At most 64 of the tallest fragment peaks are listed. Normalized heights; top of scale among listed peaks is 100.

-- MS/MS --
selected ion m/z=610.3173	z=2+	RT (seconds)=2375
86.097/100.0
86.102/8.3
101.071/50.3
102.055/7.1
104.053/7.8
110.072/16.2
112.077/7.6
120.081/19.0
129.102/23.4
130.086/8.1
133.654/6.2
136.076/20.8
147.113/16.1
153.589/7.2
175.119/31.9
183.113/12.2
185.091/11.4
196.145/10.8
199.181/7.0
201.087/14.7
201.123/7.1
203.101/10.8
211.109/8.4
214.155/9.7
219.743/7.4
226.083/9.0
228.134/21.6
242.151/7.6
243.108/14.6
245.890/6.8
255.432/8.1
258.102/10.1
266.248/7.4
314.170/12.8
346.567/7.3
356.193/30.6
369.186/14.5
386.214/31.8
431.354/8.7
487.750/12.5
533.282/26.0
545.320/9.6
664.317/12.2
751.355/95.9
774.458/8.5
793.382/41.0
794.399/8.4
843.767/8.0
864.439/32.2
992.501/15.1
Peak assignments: 175.119 y1, 386.214 y3, 533.282 y4, 664.317 y5, 751.355 y6, 864.439 y7, 992.501 y8, 228.134 b2, 356.193 b3, 369.186 y3-17, 487.750 y8-18^2, 211.109 b2-17, 183.113 int IS-18, 201.123 int IS, 214.155 int QI-28, 242.151 int QI, 243.108 int NQ, 86.097 imm. L/I, 101.071 imm. Q, 104.053 imm. M, 120.081 imm. F
Suggested sequence: LNQISMFPNR
Probability correct: 99%
Mods: none; Theoretical neutral mass: 1218.6179 Da; Share of listed intensity explained: 63%; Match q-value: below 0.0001

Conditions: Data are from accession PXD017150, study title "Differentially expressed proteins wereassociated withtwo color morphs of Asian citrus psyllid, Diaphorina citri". The sample originates from Diaphorina citri. Whole psyllids cryoground, TCA/acetone precipitation, urea/TEAB resuspension, DTT reduction, MMTS alkylation, trypsin digestion, MCX SPE cleanup; LC-MS/MS on a Q Exactive. Enzyme used for proteolysis: trypsin. The measurements were made on Q Exactive.